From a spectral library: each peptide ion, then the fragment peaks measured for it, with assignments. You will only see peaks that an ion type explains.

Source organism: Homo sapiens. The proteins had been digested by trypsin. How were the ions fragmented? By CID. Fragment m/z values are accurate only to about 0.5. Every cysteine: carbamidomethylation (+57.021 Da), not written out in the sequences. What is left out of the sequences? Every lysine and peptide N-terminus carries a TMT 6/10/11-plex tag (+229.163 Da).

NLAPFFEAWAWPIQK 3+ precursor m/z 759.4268
357.7  0.111 y4²⁺
376.2  0.129 y1
377.2  0.048 y1 13C
451.1  0.081 y5²⁺ or b6-H2O²⁺
504.2  0.109 y2
528.2  0.094 b3
560.6  0.159 b8²⁺
653.6  0.433 b9²⁺
689.2  0.924 b10²⁺
696.5  0.040 y4-H2O
697.2  0.050 y4-NH3
714.4  1.000 y4
715.5  0.525 y4 13C
782.3  0.218 b11²⁺
900.4  0.257 y5
901.6  0.271 y13-H2O²⁺
971.3  0.060 y6
1119.4  0.051 b8
Chance of being right: 99%